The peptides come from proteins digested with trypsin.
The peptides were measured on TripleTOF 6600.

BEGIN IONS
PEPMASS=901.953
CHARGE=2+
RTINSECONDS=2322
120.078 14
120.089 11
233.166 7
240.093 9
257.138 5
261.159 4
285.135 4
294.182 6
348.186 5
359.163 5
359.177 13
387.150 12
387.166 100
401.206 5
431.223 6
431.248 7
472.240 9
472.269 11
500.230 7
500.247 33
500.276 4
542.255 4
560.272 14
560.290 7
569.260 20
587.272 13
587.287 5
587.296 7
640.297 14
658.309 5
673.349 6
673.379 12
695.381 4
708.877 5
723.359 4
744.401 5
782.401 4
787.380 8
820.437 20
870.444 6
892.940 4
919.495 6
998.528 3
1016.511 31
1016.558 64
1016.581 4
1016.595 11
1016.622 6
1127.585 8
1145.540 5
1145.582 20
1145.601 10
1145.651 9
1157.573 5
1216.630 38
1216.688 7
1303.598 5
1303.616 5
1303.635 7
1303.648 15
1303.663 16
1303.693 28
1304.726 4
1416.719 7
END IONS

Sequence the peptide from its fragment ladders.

Precursor m/z 901.953, charge 2+, neutral mass 1801.891 Da.

y ladder from the C-terminus, baseline water + proton = 19.018:
y2 294.182: +275.164 = a gap that could be F + K
y3 431.248: +137.066 = H
y4 560.290: +129.042 = E
y5 673.379: +113.089 = L/I
y6 820.437: +147.058 = F
y7 919.495: +99.058 = V
y8 1016.558: +97.063 = P
y9 1145.601: +129.043 = E
y10 1216.630: +71.029 = A
y11 1303.663: +87.033 = S
MH+ exceeds the last y ion by 499.24, corresponding to unidentified residues

b series from the N-terminal end, starting value H+ (1.007):
b ion 387.166: +386.159 = unidentified residues
b ion 500.247: +113.081 = L/I
b ion 587.287: +87.040 = S
b ion 658.309: +71.022 = A

Sequence with mass gaps: (386.159 Da)LSAEPVFLEH(275.164 Da). L stands for leucine or isoleucine, which have the same mass.

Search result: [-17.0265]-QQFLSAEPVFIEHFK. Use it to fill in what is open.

Gap 386.159 -> [-17.0265]-QQF (386.159)
Gap 275.164 -> FK (275.163)
The peptide's calculated mass is 1801.904 Da.

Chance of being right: 99%
Explained peaks:
mz,ion
294.182,y2
431.248,y3
560.290,y4
673.379,y5
820.437,y6
919.495,y7
1016.558,y8
1145.601,y9
1216.630,y10
1303.663,y11
708.877,y12++
782.401,y13++
387.166,b3
500.247,b4
587.287,b5
658.309,b6
998.528,y8-H2O
500.276,y8-NH3++
1127.585,y9-H2O
569.260,b5-H2O
640.297,b6-H2O
359.177,a3
892.940,parent-H2O++
233.166,int(FL-CO)
257.138,int(HF-CO)
261.159,int(FL)
285.135,int(HF)
401.206,int(LSAE)